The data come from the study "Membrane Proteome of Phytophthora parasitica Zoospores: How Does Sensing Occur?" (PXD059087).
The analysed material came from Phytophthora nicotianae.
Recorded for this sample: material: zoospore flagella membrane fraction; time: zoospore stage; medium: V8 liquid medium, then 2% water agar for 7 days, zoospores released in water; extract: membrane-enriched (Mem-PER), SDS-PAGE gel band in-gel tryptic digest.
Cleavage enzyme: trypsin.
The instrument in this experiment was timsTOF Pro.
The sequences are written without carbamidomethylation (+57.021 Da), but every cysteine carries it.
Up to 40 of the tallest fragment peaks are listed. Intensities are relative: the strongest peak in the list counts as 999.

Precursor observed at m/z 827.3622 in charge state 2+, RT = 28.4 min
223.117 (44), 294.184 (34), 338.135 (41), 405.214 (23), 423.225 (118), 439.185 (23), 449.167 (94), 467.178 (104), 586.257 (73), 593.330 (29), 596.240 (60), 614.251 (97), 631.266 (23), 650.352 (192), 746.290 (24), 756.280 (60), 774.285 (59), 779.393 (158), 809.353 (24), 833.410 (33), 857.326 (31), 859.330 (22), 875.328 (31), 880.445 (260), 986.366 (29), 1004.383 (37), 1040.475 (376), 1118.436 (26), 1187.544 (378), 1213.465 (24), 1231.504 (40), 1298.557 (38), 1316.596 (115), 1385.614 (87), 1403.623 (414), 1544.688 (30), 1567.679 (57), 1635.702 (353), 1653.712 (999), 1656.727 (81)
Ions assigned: y2 294.184, y3 423.225, y5 593.330, y6 650.352, y7 779.393, y8 880.445, y9 1040.475, y10 1187.544, y11 1316.596, y12 1403.623, b3 338.135, b4 467.178, b5 614.251, b6 774.285, b7 875.328, b8 1004.383, b11 1231.504, y3-H2O 405.214, y11-H2O 1298.557, y12-H2O 1385.614, b4-H2O 449.167, b5-H2O 596.240, b6-H2O 756.280, b7-H2O 857.326, b8-H2O 986.366, b11-H2O 1213.465, a4 439.185, a5 586.257, a6 746.290, precursor 1653.712
Peptide: SYSEFCTEGGIEFK, probability 0.99
Precursor error: +4.2 ppm; Bonds covered: 10 of 13; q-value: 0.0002; Specificity: one end was not made by the enzyme; Residues whose order the peaks leave open: S1-Y2, G10-I11, F13-K14